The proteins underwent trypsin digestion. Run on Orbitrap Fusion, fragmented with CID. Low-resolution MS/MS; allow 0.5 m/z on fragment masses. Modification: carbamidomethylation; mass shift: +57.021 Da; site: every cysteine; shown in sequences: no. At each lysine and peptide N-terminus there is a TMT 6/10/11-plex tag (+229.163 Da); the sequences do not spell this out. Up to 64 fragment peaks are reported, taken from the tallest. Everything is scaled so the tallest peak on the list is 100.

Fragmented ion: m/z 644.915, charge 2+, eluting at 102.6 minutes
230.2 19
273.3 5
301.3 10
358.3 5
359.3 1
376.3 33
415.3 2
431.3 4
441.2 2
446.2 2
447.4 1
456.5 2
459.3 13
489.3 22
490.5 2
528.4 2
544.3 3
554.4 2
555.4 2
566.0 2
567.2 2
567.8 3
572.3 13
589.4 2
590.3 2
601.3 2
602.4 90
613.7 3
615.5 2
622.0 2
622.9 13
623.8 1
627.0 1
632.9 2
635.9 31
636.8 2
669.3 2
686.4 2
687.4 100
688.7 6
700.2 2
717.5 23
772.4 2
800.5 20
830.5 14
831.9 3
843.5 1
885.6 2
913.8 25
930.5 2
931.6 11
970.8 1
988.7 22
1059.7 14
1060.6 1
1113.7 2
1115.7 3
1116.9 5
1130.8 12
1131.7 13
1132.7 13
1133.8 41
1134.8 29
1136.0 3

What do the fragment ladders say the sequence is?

The precursor's neutral mass is 1287.815 Da, given m/z 644.915 and charge 2+.

From the C-terminus, the y series, with water plus one proton (19.018) as its origin:
y1 376.3: +357.3 = K(+229.16)
y2 489.3: +113.0 = L/I
y3 602.4: +113.1 = L/I
y4 717.5: +115.1 = D
y5 830.5: +113.0 = L/I
y6 931.6: +101.1 = T
y7 988.7: +57.1 = G
Spacing between the final y ion and MH+: 300.1 = A with the terminal +229.16

We read the b series from the N-terminus, starting from a proton (1.007):
b1 301.3: +300.3 = A with the terminal +229.16
b3 459.3: +158.0 = a gap that could be A + S, or G + T
b4 572.3: +113.0 = L/I
b5 687.4: +115.1 = D
b6 800.5: +113.1 = L/I
From the last b ion up to MH+ less water: 470.3 = a gap that could be K(+229.16) + L/I

With a calculated mass of 1287.817 Da, AGTLDILK is the matched peptide. The steps do not tell L from I, so the letters chosen there are not shown by the ladders.

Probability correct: 99%
Marked peaks: a1 273.3 | b1 301.3 | y1 376.3 | a3 431.3 | b3 459.3 | y2 489.3 | y2 isotope 490.5 | a4 544.3 | b4 572.3 | y3 602.4 | precursor-H2O²⁺ 635.9 | b5 687.4 | y4 717.5 | b6 800.5 | y5 830.5 | y6 931.6 | y7 988.7